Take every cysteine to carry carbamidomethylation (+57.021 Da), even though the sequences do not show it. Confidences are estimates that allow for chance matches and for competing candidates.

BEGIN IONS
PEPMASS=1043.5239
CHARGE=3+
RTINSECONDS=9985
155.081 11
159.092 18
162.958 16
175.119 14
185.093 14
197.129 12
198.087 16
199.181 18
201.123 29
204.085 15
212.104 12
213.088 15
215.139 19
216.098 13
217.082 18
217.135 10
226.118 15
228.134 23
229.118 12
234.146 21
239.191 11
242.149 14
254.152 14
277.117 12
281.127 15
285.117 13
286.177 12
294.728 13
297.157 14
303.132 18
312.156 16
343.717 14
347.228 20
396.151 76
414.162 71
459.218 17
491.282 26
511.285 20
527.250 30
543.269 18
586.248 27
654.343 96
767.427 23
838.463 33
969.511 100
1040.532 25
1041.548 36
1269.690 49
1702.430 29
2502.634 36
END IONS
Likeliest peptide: ESNTILLPSNTGDISSMVTQAMAIYGSLSK
Probability: 90%
Modifications: none; Molecular formula: C133H222N34O48S2; Theoretical neutral mass: 3127.5417 Da; Precursor mass error: +2.6 ppm; Share of listed intensity explained: 39%; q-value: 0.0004
Assignments:
234.146	y2
347.228	y3
491.282	y5
654.343	y6
767.427	y7
838.463	y8
969.511	y9
1040.532	y10
217.082	b2
414.162	b4-H2O
527.250	b5-H2O
303.132	a3

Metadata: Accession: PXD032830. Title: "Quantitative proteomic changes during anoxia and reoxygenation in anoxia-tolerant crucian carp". Conditions of this sample: organism: Carassius carassius. Proteolytic enzyme: trypsin. Instrument used: Q Exactive.